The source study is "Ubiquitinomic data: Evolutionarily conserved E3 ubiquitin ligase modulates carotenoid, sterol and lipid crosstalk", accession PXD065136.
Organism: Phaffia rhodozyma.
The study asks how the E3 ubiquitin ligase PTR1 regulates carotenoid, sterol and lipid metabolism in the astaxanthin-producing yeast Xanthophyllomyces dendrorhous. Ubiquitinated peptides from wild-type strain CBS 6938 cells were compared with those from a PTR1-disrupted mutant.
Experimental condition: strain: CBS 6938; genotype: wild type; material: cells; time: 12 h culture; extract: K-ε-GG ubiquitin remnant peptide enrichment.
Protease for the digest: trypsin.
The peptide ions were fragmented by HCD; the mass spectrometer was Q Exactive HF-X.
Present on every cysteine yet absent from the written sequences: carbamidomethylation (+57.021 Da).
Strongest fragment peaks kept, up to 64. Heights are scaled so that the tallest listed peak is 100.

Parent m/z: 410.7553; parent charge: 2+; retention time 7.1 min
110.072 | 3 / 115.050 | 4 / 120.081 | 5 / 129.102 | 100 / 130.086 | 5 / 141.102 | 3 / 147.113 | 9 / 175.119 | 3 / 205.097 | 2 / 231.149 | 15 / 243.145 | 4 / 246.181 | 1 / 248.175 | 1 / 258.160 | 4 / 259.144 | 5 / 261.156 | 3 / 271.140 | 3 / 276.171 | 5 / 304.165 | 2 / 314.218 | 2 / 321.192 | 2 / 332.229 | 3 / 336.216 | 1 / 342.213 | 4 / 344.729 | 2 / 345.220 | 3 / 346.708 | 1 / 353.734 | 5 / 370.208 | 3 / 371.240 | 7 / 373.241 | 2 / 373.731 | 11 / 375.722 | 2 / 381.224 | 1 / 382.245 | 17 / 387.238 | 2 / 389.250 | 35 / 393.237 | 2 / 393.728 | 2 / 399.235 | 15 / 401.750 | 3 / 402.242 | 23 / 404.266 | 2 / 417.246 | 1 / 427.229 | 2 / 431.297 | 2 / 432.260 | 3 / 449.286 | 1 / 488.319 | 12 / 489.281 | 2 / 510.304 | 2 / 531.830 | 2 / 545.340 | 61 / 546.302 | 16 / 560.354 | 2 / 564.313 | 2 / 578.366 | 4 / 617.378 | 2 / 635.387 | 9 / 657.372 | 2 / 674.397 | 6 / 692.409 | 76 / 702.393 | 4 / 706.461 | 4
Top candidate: [+43.0058]-LFKGGKK
Confidence: highly likely
Could also be: none
Mods: carbamylation on the N-terminus
Molecular formula: C38H65N11O9
Error: -0.8 ppm
Explained intensity: 44%
Backbone bonds with an ion: 5 of 6
Protein: Adaptor protein Enigma and related PDZ-LIM proteins (A0A0F7SVD6)
Protein's organism: Phaffia rhodozyma
Precursor neutral mass: 819.496 Da
Residues the ladder does not order: L1-F2
Fragment assignments: 115.05 -> int. GG | 120.08 -> immonium F | 129.10 -> a_1 | 130.09 -> y_1-NH3 | 147.11 -> y_1 | 243.15 -> int. KGG | 276.17 -> a_2 | 304.17 -> b_2 | 314.22 -> y_3-H2O | 332.23 -> y_3 | 371.24 -> y_4-H2O | 389.25 -> y_4 | 401.75 -> parent-H2O++ | 402.24 -> parent-NH3++ | 404.27 -> a_3 | 432.26 -> b_3 | 489.28 -> b_4 | 546.30 -> b_5 | 657.37 -> b_6-NH3 | 674.40 -> b_6